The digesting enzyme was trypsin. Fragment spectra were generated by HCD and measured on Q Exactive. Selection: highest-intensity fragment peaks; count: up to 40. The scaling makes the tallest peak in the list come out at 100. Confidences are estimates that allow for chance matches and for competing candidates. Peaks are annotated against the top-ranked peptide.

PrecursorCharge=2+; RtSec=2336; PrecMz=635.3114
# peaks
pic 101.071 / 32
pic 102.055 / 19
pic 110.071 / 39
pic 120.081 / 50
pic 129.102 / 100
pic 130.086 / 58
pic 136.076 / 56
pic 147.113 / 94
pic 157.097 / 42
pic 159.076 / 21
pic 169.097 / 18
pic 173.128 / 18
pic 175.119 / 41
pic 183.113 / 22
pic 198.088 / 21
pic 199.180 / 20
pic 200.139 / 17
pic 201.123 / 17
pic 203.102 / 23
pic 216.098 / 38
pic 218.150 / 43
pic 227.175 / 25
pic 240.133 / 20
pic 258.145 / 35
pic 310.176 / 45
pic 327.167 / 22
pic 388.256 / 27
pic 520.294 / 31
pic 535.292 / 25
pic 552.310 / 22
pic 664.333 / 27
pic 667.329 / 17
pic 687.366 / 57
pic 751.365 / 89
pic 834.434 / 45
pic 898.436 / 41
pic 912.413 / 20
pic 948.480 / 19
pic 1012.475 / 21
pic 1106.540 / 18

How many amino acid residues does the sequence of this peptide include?
Length: 12 residues.

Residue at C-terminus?
Lysine, K.

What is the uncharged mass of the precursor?
Result 1268.608 Da; calc: (m/z − 1.00728) × 2.

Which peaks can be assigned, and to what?
y1	147.113
y2	218.150
y4	388.256
y5	535.292
y6	664.333
y7	751.365
y8	898.436
y9	1012.475
b2	157.097
b3	258.145
y1-NH3	130.086
y2-H2O	200.139
y2-NH3	201.123
y7-CH4SO	687.366
y8-CH4SO	834.434
y9-CH4SO	948.480
y11-CH4SO	1106.540
b3-H2O	240.133
a2	129.102
internal-GT	159.076
internal-TN-H2O	198.088
internal-TN	216.098
Imm-E	102.055
Imm-F	120.081

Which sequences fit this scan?
VGTNFSEM[+15.9949]GLAK, 0.99